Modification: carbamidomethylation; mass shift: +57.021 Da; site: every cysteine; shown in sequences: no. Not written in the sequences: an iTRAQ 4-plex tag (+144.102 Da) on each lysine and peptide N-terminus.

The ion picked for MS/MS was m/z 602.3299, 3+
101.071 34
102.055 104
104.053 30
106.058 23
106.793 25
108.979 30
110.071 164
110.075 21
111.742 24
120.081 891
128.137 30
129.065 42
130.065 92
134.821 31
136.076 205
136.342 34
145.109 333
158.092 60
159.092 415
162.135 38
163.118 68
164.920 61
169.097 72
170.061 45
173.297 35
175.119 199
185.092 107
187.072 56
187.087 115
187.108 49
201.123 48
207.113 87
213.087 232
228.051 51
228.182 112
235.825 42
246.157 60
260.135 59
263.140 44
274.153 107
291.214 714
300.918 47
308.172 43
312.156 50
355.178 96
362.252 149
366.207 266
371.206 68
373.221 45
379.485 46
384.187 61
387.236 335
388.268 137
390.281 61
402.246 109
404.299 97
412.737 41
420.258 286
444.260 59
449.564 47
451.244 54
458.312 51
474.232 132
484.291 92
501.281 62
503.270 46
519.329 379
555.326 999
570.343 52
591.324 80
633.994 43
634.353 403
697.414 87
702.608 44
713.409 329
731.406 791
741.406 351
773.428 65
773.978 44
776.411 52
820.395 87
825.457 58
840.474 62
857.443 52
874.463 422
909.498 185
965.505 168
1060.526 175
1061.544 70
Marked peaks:
- 291.214: y1 +K
- 420.258: y2 +E
- 519.329: y3 +V
- 634.353: y4 +D
- 731.406: y5 +P
- 366.207: y5^2+
- 965.505: y7 +SF
- 274.153: b1 +E
- 387.236: b2 +L
- 484.291: b3 +P
- 555.326: b4 +A
- 741.406: b5 +W
- 840.474: b6 +V
- 402.246: y2-H2O
- 909.498: b7-H2O
- 246.157: a1
- 713.409: a5
- 169.097: PA internal
- 185.092: PD-CO internal
- 187.108: VS internal
- 213.087: PD internal
- 312.156: PDV internal
- 355.178: PAW internal
- 102.055: imm(E)
- 120.081: imm(F)
- 159.092: imm(W)
- 145.109: whole tag
Proposed sequence: ELPAWVSFPDVEK, 0.99
Modifications: only the fixed ones | Elemental formula: C80[13C]6H129N17[15N]2O23 | Theoretical neutral mass: 1803.9651 Da | Precursor mass error: +1.5 ppm | Protein: Extended synaptotagmin-1 (Esyt1, Q3U7R1) | Taxon: Mus musculus | Measured neutral mass: 1803.968 Da

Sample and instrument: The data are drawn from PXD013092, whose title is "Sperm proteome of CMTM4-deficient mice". Material from Mus musculus was analysed. The sample: material: sperm; itraq mix: Cmtm4 knockout and wild type. The peptides come from proteins digested with trypsin. Tandem mass spectra were obtained on Q Exactive.